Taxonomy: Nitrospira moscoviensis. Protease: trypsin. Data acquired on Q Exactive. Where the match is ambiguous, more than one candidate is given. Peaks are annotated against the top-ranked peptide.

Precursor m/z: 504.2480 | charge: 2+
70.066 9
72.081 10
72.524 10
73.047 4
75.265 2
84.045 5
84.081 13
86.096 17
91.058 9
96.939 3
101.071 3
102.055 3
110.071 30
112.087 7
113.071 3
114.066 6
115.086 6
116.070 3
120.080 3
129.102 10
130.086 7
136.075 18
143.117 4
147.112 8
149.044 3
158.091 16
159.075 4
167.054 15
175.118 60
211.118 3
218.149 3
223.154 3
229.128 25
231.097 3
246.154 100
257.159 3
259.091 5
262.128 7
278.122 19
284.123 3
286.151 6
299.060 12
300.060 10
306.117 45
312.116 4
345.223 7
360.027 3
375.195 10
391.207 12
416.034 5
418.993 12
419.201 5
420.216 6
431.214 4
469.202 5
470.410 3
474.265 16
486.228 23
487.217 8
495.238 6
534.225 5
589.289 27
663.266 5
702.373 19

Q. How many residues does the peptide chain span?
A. Length: 9 residues.

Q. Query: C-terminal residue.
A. Residue: arginine (R).

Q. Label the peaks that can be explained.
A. {"y1 +R": 175.118, "y3 +AV": 345.223, "y4 +E": 474.265, "y5 +D": 589.289, "y6 +L": 702.373, "y7^2+ +H": 420.216, "b3 +(-17.03)-QGH": 306.117, "b4 +L": 419.201, "b5 +D": 534.225, "b6 +E": 663.266, "y1-NH3": 158.091, "y2-NH3": 257.159, "a1": 84.045, "a3": 278.122, "a4": 391.207, "prec-H2O^2+": 495.238, "imm. V": 72.081, "imm. L/I": 86.096, "imm. Q": 101.071, "imm. E": 102.055, "imm. H": 110.071, "imm. R-NH3": 112.087}

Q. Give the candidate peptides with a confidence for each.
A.
1. (-17.03)-QGHLDEAVR - high, 99%

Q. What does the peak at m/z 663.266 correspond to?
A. The peak at m/z 663.266 is assigned to b6, which represents the first 6 residues (QGHLDE), charge 1+.